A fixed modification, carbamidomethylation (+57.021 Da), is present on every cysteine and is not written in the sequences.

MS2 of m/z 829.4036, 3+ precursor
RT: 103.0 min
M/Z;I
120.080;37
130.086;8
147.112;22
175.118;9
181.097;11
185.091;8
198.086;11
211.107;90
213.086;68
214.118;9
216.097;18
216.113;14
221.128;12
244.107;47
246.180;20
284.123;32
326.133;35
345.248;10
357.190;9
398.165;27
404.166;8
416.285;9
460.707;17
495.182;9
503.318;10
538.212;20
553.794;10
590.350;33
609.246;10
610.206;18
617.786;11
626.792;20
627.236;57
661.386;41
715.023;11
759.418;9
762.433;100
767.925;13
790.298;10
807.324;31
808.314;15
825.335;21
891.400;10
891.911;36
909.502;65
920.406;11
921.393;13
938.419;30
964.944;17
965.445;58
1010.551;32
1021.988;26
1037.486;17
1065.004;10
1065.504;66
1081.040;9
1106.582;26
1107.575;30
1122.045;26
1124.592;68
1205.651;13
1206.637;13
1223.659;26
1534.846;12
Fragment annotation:
y8	762.433
b2	211.107
internal DP	213.086
y11	1124.592
y9	909.502
internal PDANND	627.236
y7	661.386
immonium F	120.080
b3	326.133
y6	590.350
internal PDA	284.123
y10	1010.551
internal PDAN	398.165
y11-H2O	1106.582
y12	1223.659
y1	147.112
b5	538.212
y2	246.180
internal NT	216.097
y12-H2O	1205.651
y12-NH3	1206.637
y15 2+	767.925
y15	1534.846
internal NT-H2O	198.086
y3	345.248
y5	503.318
y11-H2O 2+	553.794
b6	609.246
y15-NH3 2+	759.418
y4	416.285
y21 2+	1081.040
internal VN	214.118
y1-NH3	130.086
internal DP-CO	185.091
Call: IN[-17.0265]DPDANNDPTLVNTFTASSAVVK, probability 0.75
Observed mass: 2485.189 Da

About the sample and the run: Species sampled: Nitrososphaera viennensis EN76. The peptides result from digestion with trypsin. For these measurements the instrument was Q Exactive HF and fragmentation was done by HCD.